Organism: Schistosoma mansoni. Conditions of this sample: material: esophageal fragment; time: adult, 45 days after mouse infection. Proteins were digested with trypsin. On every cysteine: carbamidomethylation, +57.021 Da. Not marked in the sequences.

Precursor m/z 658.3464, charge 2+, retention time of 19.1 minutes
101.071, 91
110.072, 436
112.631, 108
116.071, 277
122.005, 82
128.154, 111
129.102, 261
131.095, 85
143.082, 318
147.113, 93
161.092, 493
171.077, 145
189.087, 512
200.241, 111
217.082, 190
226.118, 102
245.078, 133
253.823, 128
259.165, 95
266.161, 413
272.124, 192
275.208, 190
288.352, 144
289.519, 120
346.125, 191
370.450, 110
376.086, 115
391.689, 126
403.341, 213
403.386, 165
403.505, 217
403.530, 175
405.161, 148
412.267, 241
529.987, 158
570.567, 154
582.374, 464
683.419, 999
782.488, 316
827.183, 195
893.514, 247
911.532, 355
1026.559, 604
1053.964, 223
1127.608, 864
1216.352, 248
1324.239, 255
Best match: STTDEVTGLHKK
Estimated confidence: very strong
Also possible: -
Formula: C55H94N16O21
Theoretical neutral mass: 1314.6779 Da
Mass error: +0.2 ppm
Intensity explained: 64%
Backbone bonds with an ion: 9 of 11
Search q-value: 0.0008
Order not shown by the fragments: S1-T2, G8-L9
What each peak is: 683.42 (y6); 1127.61 (y10); 1026.56 (y9); 189.09 (b2); 161.09 (a2); 582.37 (y5); 110.07 (immonium H); 266.16 (internal HK); 911.53 (y8); 782.49 (y7); 129.10 (y1-H2O); 893.51 (y8-H2O); 412.27 (y3); 272.12 (b3-H2O); 346.13 (internal TDE); 275.21 (y2); 217.08 (internal TD); 405.16 (b4); 171.08 (b2-H2O); 245.08 (internal DE); 147.11 (y1)